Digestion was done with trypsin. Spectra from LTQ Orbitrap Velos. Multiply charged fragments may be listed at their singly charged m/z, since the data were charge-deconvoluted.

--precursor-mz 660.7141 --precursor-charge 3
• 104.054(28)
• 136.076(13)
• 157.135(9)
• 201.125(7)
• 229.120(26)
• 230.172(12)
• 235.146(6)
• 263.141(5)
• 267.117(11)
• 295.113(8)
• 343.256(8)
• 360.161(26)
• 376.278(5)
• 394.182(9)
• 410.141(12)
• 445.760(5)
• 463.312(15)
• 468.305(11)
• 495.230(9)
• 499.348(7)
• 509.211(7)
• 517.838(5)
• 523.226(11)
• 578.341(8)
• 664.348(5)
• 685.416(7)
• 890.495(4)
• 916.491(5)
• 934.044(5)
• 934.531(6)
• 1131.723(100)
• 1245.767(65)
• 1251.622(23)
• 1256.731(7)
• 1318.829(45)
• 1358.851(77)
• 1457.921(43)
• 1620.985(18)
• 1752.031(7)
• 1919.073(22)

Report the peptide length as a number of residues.
Its length is 13 residues.

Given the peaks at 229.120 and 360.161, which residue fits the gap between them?
gap=131.041; residue=methionine (M); residue mass=131.040

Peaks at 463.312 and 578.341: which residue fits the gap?
Between the peaks lies a gap of 115.029, matching aspartate (D), for which the residue mass is 115.027.

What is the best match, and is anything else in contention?
LDMYVLNPVK[TMT6plex]DSK[TMT6plex]
Reliability: very high
Close rivals: none

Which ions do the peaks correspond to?
104.054 imm M; 136.076 imm Y; 201.125 a2; 229.120 b2; 230.172 whole tag; 235.146 int(YV-CO); 263.141 int(YV); 267.117 int(MY-CO); 295.113 int(MY); 360.161 b3; 376.278 y1; 394.182 int(MYV); 410.141 int(DMY); 463.312 y2; 468.305 y4(2+); 495.230 a4; 509.211 int(DMYV); 517.838 y5(2+); 523.226 b4; 578.341 y3; 1131.723 y6; 1245.767 y7; 1358.851 y8; 1457.921 y9; 1620.985 y10; 1752.031 y11

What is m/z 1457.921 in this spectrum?
The identity of the m/z 1457.921 peak is y9: the last 9 residues (VLNPVKDSK), charge 1+.

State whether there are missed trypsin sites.
Yes, 1: after K10.

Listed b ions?
b2, b3 and b4.